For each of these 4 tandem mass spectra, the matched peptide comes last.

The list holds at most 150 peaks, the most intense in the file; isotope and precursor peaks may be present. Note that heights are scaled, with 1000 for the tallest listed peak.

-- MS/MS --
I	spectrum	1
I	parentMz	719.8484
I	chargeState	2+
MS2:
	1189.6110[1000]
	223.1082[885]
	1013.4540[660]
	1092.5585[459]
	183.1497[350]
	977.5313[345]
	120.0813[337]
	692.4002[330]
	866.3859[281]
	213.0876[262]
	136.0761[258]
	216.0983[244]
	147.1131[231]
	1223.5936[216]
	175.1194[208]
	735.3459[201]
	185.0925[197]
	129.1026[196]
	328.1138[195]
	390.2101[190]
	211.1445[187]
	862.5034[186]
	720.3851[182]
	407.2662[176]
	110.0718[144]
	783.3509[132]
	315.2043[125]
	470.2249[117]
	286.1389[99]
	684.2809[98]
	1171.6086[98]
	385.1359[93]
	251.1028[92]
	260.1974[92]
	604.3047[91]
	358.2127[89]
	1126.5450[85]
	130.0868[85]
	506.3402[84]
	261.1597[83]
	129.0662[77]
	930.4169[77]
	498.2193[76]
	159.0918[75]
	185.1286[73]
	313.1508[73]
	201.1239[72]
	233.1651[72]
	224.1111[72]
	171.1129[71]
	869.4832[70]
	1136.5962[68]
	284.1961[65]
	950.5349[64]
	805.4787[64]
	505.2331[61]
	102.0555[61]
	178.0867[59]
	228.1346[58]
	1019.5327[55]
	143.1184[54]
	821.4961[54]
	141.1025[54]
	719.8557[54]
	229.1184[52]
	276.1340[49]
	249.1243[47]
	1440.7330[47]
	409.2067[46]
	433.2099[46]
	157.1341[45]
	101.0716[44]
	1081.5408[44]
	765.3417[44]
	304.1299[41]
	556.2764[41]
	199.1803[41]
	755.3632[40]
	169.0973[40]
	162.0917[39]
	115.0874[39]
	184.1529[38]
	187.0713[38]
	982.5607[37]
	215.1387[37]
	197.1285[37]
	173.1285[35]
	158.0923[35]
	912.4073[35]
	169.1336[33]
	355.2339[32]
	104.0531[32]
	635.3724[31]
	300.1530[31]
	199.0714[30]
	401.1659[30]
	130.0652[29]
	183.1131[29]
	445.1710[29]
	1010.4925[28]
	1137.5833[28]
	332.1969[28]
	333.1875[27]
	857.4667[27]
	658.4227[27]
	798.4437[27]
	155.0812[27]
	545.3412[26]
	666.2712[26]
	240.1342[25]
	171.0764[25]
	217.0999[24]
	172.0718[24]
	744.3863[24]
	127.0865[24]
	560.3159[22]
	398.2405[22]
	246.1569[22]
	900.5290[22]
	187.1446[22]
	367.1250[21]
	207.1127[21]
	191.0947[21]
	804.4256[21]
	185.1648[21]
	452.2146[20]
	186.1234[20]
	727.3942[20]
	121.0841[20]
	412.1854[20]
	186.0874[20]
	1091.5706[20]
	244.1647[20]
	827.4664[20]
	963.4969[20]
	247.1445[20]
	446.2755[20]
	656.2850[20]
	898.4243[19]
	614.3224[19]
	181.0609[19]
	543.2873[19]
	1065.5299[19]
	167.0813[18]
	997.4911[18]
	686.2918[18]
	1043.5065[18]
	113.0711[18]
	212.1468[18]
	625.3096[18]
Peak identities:
* 175.1194 = y1 +R
* 246.1569 = y2 +A
* 390.2101 = y4 +SG
* 505.2331 = y5 +D
* 604.3047 = y6 +V
* 735.3459 = y7 +M
* 866.3859 = y8 +M
* 1013.4540 = y9 +F
* 1126.5450 = y10 +I
* 1223.5936 = y11 +P
* 216.0983 = b2 +TN
* 313.1508 = b3 +P
* 158.0923 = y1-NH3
* 199.0714 = b2-NH3
* 409.2067 = b4-NH3
* 556.2764 = b5-NH3
* 358.2127 = internal PIF
* 104.0531 = immonium M
* 120.0813 = immonium F
* 121.0841 = immonium F isotope
* 217.0999 = b2 isotope
Possible identities:
* TNPIFMMVDSGAR, 90%

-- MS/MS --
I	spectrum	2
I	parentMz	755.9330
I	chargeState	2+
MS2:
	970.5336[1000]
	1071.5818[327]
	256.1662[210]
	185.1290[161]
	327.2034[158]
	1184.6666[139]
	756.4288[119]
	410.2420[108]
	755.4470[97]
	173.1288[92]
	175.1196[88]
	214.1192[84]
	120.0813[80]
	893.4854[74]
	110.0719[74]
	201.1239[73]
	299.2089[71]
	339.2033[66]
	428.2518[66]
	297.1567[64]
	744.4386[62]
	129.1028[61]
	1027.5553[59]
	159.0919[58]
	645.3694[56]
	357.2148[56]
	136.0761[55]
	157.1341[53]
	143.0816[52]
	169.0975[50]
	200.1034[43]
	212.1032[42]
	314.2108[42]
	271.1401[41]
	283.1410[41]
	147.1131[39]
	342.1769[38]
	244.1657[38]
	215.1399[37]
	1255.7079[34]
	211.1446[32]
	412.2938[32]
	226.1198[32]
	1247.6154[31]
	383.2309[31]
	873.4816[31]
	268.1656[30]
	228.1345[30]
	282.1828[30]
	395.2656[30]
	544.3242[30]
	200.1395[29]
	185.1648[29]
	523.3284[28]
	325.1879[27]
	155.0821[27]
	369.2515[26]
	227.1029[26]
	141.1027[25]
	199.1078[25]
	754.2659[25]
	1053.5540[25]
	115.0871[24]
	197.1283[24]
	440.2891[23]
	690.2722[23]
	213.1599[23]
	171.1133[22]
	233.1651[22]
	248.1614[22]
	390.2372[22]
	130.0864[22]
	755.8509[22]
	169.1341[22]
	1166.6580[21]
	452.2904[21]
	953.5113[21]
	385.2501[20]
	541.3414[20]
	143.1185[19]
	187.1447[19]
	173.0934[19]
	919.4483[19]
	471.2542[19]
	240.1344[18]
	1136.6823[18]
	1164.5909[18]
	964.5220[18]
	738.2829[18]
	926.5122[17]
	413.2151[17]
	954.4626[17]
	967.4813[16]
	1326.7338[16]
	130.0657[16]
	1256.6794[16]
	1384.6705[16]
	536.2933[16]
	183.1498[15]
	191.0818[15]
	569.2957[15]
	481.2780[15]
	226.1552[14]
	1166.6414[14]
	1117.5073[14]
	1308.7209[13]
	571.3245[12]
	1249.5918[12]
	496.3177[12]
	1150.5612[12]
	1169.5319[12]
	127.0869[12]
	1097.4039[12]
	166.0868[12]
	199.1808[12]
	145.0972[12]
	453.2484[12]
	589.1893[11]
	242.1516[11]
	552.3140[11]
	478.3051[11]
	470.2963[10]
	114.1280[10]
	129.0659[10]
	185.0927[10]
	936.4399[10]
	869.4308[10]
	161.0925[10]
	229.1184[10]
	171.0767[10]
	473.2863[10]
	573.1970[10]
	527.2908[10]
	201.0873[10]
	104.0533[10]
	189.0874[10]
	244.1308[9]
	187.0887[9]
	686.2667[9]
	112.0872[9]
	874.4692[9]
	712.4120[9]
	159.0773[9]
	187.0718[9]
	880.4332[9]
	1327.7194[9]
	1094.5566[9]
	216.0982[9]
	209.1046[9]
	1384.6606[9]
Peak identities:
* 175.1196 = y1 +R
* 473.2863 = y4 +ALN
* 544.3242 = y5 +A
* 645.3694 = y6 +T
* 744.4386 = y7 +V
* 873.4816 = y8 +E
* 970.5336 = y9 +P
* 1071.5818 = y10 +T
* 536.2933 = y10^2
* 1184.6666 = y11 +L
* 1255.7079 = y12 +A
* 1326.7338 = y13 +A
* 185.1290 = b2 +LA
* 256.1662 = b3 +A
* 327.2034 = b4 +A
* 440.2891 = b5 +L
* 541.3414 = b6 +T
* 527.2908 = y5-NH3
* 953.5113 = y9-NH3
* 1166.6580 = y11-H2O
* 1308.7209 = y13-H2O
* 523.3284 = b6-H2O
* 157.1341 = a2
* 299.2089 = a4
* 412.2938 = a5
* 115.0871 = internal AA-CO
* 143.0816 = internal AA
* 145.0972 = internal TA-CO
* 155.0821 = internal TA-H2O
* 171.1133 = internal TP-CO
* 173.0934 = internal TA
* 173.1288 = internal VT-CO
* 187.1447 = internal LT-CO
* 197.1283 = internal LT-H2O
* 199.1078 = internal TP
* 200.1395 = internal LN-CO
* 201.1239 = internal VT
* 214.1192 = internal AAA
* 215.1399 = internal LT
* 226.1198 = internal TAA-H2O
* 227.1029 = internal PE
* 228.1345 = internal LN
* 229.1184 = internal EV
* 244.1308 = internal TAA
* 357.2148 = internal AALT
* 383.2309 = internal ALTP
* 569.2957 = internal PEVTAA
* 112.0872 = immonium R-NH3
Possible identities:
* LAAALTPEVTAALNR, 99%

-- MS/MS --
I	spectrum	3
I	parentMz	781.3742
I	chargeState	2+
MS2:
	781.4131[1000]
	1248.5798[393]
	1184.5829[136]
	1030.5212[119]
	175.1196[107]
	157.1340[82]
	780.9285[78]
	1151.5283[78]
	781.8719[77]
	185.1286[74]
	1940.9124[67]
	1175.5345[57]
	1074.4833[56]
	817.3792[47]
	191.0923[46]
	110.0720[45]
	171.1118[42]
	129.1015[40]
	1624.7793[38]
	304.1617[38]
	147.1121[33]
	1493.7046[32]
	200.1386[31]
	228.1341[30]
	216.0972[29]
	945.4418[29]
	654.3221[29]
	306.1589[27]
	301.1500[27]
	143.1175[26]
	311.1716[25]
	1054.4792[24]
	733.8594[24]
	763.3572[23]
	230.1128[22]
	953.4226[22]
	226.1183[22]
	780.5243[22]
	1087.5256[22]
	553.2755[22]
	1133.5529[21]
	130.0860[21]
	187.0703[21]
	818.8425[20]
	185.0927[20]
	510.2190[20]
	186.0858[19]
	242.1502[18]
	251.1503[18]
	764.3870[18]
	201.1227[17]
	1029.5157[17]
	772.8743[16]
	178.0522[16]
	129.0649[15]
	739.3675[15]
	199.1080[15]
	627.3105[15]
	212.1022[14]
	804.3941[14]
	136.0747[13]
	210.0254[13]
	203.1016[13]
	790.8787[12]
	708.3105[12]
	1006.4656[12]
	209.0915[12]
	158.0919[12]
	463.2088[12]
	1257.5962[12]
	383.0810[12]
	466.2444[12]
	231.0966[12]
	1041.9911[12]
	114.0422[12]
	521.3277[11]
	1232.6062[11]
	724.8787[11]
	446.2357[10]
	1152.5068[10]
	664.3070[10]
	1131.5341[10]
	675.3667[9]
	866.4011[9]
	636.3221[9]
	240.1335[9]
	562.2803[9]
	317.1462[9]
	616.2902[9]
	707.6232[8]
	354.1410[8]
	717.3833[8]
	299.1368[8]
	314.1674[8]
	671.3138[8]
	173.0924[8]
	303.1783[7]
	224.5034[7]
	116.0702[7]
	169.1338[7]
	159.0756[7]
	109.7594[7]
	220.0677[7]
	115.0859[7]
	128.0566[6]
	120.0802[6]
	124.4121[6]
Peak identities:
* 147.1121 = y1 +K
* 510.2190 = y4 +SM[Oxidation]E
* 866.4011 = y7 +IQD
* 953.4226 = y8 +S
* 1054.4792 = y9 +T
* 1151.5283 = y10 +P
* 1248.5798 = y11 +P
* 185.1286 = b2 +AI
* 314.1674 = b3 +E
* 129.1015 = y1-H2O
* 130.0860 = y1-NH3
* 1087.5256 = y10-CH4SO
* 1184.5829 = y11-CH4SO
* 616.2902 = y11-NH3^2
* 157.1340 = a2
* 772.8743 = precursor-NH3^2
Possible identities:
* AIEPPTSIQDSM[Oxidation]EK, 99%

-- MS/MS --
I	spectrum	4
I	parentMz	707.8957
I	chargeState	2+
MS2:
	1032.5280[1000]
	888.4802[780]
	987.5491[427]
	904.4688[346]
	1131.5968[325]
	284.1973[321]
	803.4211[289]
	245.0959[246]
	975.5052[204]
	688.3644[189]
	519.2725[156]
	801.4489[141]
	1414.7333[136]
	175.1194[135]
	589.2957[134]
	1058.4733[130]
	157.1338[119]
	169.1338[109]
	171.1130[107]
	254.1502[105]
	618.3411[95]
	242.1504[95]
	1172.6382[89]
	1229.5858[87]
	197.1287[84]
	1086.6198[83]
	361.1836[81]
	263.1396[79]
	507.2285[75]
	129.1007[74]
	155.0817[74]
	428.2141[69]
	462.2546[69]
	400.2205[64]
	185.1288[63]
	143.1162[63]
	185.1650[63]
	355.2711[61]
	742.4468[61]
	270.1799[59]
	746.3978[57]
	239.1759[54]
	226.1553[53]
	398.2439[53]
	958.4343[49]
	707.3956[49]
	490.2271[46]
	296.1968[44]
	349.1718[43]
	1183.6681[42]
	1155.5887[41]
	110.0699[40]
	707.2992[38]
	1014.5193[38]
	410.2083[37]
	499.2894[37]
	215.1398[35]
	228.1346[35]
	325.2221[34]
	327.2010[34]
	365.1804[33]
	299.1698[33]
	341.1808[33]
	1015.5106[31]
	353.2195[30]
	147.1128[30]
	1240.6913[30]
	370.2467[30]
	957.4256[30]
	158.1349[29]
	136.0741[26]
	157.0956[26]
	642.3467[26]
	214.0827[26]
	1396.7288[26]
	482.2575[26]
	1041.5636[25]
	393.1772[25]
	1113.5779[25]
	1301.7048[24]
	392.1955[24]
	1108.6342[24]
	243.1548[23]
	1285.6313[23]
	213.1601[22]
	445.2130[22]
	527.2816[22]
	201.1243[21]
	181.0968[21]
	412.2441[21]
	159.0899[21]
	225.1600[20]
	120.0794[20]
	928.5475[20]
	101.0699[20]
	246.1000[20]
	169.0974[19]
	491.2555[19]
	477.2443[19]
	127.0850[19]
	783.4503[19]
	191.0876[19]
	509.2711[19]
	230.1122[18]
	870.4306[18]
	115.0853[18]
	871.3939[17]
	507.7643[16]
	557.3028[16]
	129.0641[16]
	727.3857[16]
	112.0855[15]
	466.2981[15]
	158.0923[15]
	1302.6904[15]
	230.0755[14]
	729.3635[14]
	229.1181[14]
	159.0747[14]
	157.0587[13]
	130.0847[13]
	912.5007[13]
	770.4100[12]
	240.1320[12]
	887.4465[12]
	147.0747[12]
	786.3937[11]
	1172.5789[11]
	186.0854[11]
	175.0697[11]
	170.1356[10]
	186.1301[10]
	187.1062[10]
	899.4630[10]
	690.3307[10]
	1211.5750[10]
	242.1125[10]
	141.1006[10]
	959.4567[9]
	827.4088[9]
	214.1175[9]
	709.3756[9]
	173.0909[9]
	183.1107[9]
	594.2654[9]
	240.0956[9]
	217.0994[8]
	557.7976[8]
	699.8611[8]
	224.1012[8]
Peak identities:
* 175.1194 = y1 +R
* 462.2546 = y4 +GVM
* 519.2725 = y5 +G
* 618.3411 = y6 +V
* 746.3978 = y7 +Q
* 803.4211 = y8 +G
* 904.4688 = y9 +T
* 975.5052 = y10 +A
* 1032.5280 = y11 +G
* 1131.5968 = y12 +V
* 1301.7048 = y14 +GI
* 171.1130 = b2 +IG
* 284.1973 = b3 +I
* 158.0923 = y1-NH3
* 786.3937 = y8-NH3
* 887.4465 = y9-NH3
* 1014.5193 = y11-H2O
* 507.7643 = y11-H2O^2
* 1113.5779 = y12-H2O
* 642.3467 = y14-H2O^2
* 143.1162 = a2
* 214.1175 = internal VGG
* 228.1346 = internal VGA
* 230.1122 = internal GAT
* 270.1799 = internal GIV
* 327.2010 = internal GIVG
* 101.0699 = immonium Q
* 112.0855 = immonium R-NH3
Possible identities:
* IGIVGATGQVGGVMR, 99%

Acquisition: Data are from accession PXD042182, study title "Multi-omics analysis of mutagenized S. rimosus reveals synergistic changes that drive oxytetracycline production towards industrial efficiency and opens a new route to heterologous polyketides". Sample species: Streptomyces rimosus subsp. rimosus. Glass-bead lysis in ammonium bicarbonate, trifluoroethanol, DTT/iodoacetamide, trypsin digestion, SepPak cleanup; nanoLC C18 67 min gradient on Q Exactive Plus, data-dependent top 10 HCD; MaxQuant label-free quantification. Proteolysis: trypsin. Charge deconvolution was applied to those fragments whose charge was readable.